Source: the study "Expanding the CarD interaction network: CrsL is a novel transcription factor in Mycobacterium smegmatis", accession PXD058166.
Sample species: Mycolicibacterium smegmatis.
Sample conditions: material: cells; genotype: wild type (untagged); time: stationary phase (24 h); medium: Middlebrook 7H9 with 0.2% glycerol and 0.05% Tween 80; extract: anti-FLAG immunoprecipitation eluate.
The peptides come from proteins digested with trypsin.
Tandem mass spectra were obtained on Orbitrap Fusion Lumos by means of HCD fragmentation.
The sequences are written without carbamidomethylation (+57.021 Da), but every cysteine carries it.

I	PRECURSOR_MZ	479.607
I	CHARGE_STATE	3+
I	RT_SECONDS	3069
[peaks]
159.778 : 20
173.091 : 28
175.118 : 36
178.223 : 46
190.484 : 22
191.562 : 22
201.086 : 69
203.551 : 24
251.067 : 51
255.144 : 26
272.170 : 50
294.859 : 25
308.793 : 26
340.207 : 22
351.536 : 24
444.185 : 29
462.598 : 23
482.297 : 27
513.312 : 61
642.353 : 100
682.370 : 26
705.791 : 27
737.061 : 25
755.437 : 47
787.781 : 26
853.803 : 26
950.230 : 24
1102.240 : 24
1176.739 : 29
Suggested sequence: AELPSLAIEQIPR
Posterior probability: 99%
Cleavages seen: 6 of 12
Neutral mass: 1435.799 Da
Order not shown by the fragments: A1-E2, L3-A7, Q10-I11
Fragment assignments:
a2	173.091
y1	175.118
b2	201.086
y2-NH3	255.144
y2	272.170
internal-PSLAI	482.297
y4	513.312
y5	642.353
b7	682.370
y6	755.437